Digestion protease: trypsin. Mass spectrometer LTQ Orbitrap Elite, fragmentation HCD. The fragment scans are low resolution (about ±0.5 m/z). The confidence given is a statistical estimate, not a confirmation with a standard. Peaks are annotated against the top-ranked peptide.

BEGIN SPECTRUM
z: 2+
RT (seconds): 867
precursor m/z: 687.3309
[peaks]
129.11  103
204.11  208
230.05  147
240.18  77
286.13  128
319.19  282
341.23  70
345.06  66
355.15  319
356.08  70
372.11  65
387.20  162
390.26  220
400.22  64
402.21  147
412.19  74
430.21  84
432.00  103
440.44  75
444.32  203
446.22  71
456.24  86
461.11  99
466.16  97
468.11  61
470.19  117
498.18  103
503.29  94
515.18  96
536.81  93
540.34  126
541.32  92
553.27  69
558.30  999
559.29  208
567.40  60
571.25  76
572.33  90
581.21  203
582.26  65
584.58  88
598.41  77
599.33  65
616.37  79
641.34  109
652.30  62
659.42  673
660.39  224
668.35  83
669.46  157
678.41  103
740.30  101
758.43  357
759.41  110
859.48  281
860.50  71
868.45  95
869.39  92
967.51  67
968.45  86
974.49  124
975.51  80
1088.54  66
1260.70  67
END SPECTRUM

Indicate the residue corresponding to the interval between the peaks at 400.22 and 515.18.
Subtraction gives 114.96, which matches the residue mass of aspartate (D) (115.03).

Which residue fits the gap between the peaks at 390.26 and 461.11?
Spacing 70.85 -> alanine (A), residue mass 71.04.

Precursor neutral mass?
1372.647 Da [(m/z − 1.00728) × 2].

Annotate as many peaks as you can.
204.11 (y2) | 319.19 (y3) | 390.26 (y4) | 461.11 (y5) | 558.30 (y6) | 659.42 (y7) | 758.43 (y8) | 859.48 (y9) | 430.21 (y9²⁺) | 974.49 (y10) | 1088.54 (y11) | 1260.70 (y13) | 286.13 (b3) | 400.22 (b4) | 515.18 (b5) | 616.37 (b6) | 129.11 (y1-H2O) | 444.32 (y5-NH3) | 540.34 (y6-H2O) | 641.34 (y7-H2O) | 498.18 (b5-NH3) | 598.41 (b6-H2O) | 967.51 (b10-NH3) | 678.41 (precursor-H2O²⁺) | 559.29 (y6 13C) | 660.39 (y7 13C) | 759.41 (y8 13C) | 860.50 (y9 13C) | 975.51 (y10 13C)

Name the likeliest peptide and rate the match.
* LGDNDTVTPAADGK: near certain

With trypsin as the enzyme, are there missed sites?
It has none.

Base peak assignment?
The identity of the m/z 558.30 peak is y6: the last 6 residues (PAADGK), charge 1+.

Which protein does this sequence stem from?
SLH domain-containing protein (Ccel_3398, B8I1Q1, Ruminiclostridium cellulolyticum), residues 709 to 722.

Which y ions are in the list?
y2, y3, y4, y5, y6, y7, y8, y9, y10, y11 and y13.